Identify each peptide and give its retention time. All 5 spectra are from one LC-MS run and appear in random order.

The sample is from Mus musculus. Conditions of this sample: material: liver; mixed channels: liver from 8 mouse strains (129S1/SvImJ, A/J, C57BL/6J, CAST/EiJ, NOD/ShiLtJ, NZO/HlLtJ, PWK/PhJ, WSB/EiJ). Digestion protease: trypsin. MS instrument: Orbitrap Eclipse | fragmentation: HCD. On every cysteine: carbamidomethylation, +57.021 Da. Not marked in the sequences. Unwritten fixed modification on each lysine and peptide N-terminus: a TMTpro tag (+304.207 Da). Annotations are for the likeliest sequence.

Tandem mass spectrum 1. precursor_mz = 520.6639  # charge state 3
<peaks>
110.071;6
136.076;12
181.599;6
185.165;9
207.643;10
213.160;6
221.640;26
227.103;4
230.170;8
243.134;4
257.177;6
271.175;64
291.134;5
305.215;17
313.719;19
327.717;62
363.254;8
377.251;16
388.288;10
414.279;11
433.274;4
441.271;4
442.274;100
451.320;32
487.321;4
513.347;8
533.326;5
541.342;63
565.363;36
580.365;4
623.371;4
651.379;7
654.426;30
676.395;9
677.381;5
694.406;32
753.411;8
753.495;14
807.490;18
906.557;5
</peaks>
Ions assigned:
- 110.071: H immonium
- 185.165: VL-CO internal
- 213.160: VL internal
- 221.640: b1^2
- 243.134: IE internal
- 271.175: b2^2
- 305.215: tag ion
- 327.717: b3^2
- 377.251: b4^2
- 414.279: a1
- 442.274: b1
- 451.320: y1
- 513.347: a2
- 541.342: b2
- 565.363: y2
- 654.426: b3
- 676.395: y3-H2O
- 677.381: y3-NH3
- 694.406: y3
- 753.495: b4
- 807.490: y4
- 906.557: y5
Match: HVLVIENK [0.99]
Elution time: 54.5 minutes

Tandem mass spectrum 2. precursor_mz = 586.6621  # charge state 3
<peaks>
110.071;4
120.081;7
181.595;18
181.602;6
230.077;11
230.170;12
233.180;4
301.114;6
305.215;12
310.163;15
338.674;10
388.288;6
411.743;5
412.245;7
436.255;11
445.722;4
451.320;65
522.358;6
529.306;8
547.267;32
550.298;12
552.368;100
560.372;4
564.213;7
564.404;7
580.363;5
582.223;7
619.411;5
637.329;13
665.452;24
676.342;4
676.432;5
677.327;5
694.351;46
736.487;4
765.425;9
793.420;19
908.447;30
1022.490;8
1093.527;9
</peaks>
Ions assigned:
- 230.077: DN internal
- 301.114: DNA internal
- 305.215: tag ion
- 436.255: b1
- 451.320: y1
- 550.298: b2
- 552.368: y2
- 637.329: b3
- 665.452: y3
- 676.342: b4-H2O
- 677.327: b4-NH3
- 694.351: b4
- 736.487: y4
- 765.425: a5
- 793.420: b5
- 908.447: b6
- 1022.490: b7
- 1093.527: b8
Match: MNSGVDNAITK [0.99]
Elution time: 55.1 minutes

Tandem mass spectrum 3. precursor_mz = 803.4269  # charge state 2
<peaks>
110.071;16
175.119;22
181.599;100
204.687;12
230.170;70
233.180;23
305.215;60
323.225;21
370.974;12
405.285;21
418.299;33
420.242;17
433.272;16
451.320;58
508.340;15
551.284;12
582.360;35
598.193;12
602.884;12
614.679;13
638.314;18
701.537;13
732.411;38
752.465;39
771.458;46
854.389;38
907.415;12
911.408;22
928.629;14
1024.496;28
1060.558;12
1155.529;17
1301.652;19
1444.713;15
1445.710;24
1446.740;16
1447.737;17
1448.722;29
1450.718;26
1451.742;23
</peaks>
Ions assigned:
- 305.215: tag ion
- 420.242: b1
- 451.320: y1
- 551.284: b2
- 582.360: y2
- 638.314: b3
- 752.465: y4
- 854.389: b5
- 911.408: b6
- 1024.496: b7
- 1155.529: b8
Match: S[Formyl]MSTDGLMK [0.90]
Elution time: 68.2 minutes

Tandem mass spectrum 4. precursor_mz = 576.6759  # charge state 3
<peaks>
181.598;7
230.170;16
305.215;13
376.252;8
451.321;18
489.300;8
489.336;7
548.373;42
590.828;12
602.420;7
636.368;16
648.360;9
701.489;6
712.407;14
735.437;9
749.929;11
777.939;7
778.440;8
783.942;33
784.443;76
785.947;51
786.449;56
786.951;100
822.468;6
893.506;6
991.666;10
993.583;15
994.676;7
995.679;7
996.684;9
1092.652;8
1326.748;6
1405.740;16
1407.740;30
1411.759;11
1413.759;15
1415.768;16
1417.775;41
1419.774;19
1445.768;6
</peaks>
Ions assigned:
- 305.215: tag ion
- 451.321: y1
- 489.300: b2
- 548.373: y2
- 590.828: b8^2
- 636.368: b3
- 735.437: b4
- 822.468: b5
- 893.506: b6
- 993.583: y6
- 1092.652: y7
- 1326.748: y9
Match: PSFVSAMRPK [0.99]
Elution time: 70.9 minutes

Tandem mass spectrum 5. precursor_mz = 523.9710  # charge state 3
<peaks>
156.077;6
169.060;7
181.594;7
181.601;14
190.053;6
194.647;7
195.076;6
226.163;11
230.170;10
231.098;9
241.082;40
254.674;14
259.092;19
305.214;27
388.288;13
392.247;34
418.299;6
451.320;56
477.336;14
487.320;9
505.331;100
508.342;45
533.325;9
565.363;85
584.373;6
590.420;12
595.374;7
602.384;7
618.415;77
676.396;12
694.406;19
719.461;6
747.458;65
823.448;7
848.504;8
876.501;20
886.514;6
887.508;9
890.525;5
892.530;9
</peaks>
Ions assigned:
- 226.163: y1^2
- 231.098: EE-CO internal
- 241.082: EE-H2O internal
- 254.674: y2^2
- 259.092: EE internal
- 305.214: tag ion
- 392.247: b1
- 451.320: y1
- 477.336: a2
- 487.320: b2-H2O
- 505.331: b2
- 508.342: y2
- 565.363: y3
- 590.420: a3
- 618.415: b3
- 676.396: y4-H2O
- 694.406: y4
- 719.461: a4
- 747.458: b4
- 823.448: y5
- 848.504: a5
- 876.501: b5
Match: SLIEEEGGK [0.99]
Elution time: 52.2 minutes